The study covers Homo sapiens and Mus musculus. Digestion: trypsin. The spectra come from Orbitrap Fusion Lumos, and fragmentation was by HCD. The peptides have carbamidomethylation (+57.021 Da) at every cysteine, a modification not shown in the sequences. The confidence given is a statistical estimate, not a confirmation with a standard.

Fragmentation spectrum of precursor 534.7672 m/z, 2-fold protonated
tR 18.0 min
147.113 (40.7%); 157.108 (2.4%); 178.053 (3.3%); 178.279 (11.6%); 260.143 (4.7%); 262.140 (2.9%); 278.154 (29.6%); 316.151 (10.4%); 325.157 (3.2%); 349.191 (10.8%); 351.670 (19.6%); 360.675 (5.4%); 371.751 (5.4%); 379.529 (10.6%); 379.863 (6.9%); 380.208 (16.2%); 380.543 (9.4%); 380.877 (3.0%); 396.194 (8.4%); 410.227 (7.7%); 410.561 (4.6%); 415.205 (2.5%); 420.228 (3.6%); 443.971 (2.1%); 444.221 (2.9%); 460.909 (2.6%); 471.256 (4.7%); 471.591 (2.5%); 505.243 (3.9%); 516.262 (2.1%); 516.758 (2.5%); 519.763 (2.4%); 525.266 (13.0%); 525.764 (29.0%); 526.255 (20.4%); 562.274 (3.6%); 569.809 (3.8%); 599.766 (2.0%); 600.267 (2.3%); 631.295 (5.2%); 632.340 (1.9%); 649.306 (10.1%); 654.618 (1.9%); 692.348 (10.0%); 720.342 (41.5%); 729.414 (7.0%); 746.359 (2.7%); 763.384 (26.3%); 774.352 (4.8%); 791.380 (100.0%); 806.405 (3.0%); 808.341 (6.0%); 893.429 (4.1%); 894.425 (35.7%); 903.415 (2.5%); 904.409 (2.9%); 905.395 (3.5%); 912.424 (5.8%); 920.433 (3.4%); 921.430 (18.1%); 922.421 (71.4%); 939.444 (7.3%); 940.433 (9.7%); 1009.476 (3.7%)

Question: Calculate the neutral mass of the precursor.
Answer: Applying (m/z − 1.00728) × 2 yields 1067.520 Da.

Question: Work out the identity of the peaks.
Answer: 147.11 is y1, 278.15 is y2, 349.19 is y3, 420.23 is y4, 912.42 is y9, 415.21 is b4, 562.27 is b5, 649.31 is b6, 325.16 is b6++, 720.34 is b7, 360.68 is b7++, 791.38 is b8, 396.19 is b8++, 922.42 is b9, 260.14 is y2-H2O, 631.30 is b6-H2O, 316.15 is b6-H2O++, 351.67 is b7-H2O++, 774.35 is b8-NH3, 904.41 is b9-H2O, 905.40 is b9-NH3, 692.35 is a7, 763.38 is a8, 894.43 is a9, 525.76 is prec-H2O++, 526.26 is prec-NH3++

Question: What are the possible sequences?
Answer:
- RSGNFSAAMK | 99%